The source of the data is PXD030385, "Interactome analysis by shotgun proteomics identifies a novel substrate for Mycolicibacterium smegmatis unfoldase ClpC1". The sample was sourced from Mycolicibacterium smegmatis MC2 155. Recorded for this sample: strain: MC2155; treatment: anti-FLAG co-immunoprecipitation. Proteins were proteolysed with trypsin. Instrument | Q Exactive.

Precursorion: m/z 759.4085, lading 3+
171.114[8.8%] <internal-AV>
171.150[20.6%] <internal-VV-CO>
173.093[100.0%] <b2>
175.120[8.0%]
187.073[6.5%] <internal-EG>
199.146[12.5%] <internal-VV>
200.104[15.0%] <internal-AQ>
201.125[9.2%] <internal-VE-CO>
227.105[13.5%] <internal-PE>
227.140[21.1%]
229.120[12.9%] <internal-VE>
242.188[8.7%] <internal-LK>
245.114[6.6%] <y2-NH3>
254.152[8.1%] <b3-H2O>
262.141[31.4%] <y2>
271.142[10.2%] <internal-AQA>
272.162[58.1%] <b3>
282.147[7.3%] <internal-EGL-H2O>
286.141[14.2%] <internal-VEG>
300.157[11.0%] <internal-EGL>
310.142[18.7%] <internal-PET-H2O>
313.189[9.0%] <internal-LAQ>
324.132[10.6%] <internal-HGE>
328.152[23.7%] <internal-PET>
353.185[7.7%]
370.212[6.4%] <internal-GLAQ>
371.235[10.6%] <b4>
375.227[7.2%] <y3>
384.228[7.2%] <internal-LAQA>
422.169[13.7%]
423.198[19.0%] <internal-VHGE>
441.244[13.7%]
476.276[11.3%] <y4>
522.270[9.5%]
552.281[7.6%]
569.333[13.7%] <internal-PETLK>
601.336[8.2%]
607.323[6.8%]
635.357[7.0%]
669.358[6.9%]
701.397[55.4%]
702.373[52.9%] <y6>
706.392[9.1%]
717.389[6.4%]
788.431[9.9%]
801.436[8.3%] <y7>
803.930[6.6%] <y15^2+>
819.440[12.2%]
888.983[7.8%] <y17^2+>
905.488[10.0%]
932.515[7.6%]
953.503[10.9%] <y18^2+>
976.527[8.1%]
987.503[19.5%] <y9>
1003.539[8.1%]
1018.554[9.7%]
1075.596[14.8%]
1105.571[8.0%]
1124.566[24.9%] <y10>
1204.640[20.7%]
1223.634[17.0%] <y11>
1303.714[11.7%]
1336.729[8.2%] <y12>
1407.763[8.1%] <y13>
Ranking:
1. TAVVEGLAQAIVHGEVPETLKD, probable
Modified residues: none
Elemental formula: C100H166N26O34
Cleavages seen: 15 of 21
Species: Mycolicibacterium smegmatis
Neutral mass: 2275.204 Da
Termini: one end was not made by the enzyme
Residues whose order the peaks leave open: T1-A2, G6-L7, A8-Q9, G14-E15, P17-E18, K21-D22